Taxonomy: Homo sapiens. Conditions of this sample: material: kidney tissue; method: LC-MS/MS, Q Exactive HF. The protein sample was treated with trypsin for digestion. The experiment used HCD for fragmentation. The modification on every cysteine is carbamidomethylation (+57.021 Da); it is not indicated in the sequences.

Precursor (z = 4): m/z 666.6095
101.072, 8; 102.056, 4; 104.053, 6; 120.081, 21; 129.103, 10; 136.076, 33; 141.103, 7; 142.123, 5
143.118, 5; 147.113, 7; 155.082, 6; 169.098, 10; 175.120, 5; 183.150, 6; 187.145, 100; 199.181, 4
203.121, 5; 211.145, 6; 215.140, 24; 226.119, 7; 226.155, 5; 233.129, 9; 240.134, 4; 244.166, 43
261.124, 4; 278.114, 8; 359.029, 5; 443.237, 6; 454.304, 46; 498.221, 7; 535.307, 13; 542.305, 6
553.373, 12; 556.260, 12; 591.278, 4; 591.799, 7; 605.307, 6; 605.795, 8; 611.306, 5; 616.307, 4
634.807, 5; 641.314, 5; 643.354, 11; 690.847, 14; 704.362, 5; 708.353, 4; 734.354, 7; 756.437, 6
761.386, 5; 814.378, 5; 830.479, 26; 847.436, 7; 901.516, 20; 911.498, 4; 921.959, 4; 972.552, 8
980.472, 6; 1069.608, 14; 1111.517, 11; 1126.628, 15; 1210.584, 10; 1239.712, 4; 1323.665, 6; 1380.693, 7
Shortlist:
- TIPYSDKLFEMVLGPAAYNVPLPK: 90%
Modifications: none
Elemental formula: C126H195N27O34S
Calculated mass: 2662.4080 Da
Backbone bonds with an ion: 11 of 23
From protein: MICOS complex subunit MIC60 (IMMT, Q16891)
Residues: 78-101
Protein's organism: Homo sapiens
Measured neutral mass: 2662.409 Da
What each peak is:
- 187.145: a2
- 454.304: y4
- 244.166: y2
- 136.076: immonium Y
- 830.479: y7
- 215.140: b2
- 120.081: immonium F
- 901.516: y8
- 1126.628: y11
- 1069.608: y10
- 535.307: y10²⁺
- 553.373: y5
- 129.103: y1-H2O
- 169.098: int(PA)
- 233.129: int(PY-CO)
- 278.114: int(YN)
- 972.552: y9
- 147.113: y1
- 226.119: int(GPA)
- 141.103: int(PA-CO)
- 155.082: int(GP)
- 183.150: int(IP-CO)
- 104.053: immonium M
- 211.145: int(IP)
- 704.362: int(PYSDKL)
- 226.155: y2-H2O
- 240.134: int(PAA)
- 1239.712: y12
- 102.056: immonium E
- 616.307: int(PAAYNV)
- 261.124: int(PY)
- 591.278: int(PYSDK)